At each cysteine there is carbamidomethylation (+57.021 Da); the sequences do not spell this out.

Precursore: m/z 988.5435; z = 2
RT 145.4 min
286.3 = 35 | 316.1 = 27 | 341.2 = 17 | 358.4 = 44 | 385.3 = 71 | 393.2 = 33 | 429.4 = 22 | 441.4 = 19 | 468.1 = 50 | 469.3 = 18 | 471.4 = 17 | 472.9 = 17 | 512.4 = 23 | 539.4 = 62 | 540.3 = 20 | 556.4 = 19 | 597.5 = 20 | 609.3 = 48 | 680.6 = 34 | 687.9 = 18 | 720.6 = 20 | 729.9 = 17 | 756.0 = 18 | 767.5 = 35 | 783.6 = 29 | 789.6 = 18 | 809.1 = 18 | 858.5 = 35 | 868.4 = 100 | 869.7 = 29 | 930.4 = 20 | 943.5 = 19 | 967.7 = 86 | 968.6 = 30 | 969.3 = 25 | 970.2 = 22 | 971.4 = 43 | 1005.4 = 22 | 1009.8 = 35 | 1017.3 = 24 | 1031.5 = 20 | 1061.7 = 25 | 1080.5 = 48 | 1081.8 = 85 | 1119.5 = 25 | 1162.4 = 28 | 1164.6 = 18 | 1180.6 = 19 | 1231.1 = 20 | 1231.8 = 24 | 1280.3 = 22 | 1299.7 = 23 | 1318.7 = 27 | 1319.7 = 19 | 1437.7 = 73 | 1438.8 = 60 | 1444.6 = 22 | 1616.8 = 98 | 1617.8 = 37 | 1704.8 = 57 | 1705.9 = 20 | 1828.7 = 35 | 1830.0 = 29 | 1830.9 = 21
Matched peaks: 385.3 = y(3) +LPR, 609.3 = y(5) +SH, 680.6 = y(6) +A, 767.5 = y(7) +S, 868.4 = y(8) +T, 967.7 = y(9) +V, 1080.5 = y(10) +L, 597.5 = y(11)(2+) +L, 1437.7 = y(13) +PF, 468.1 = b(5), 539.4 = b(6) +A, 1009.8 = b(10), 1704.8 = b(17), 540.3 = b(6) M+1, 968.6 = y(9) M+1, 1438.8 = y(13) M+1, 1705.9 = b(17) M+1
ID: [Gln->pyro-Glu]-QAIGDAPFLLVTSASHLPR
Reliability: high
Alternatives: none
Modified residues: cyclisation to pyroglutamate on the N-terminus | Molecular formula: C90H142N24O26 | Theoretical neutral mass: 1975.0527 Da | Matched intensity: 40% | Protein's organism: Escherichia coli | Neutral mass: 1975.072 Da

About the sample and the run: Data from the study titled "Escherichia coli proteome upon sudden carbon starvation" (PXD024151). The sample originates from Escherichia coli. The sample: material: cells. For digestion, trypsin was used. Run on LTQ Orbitrap Elite, fragmented with CID. MS2 resolution: low (0.5 m/z tolerance).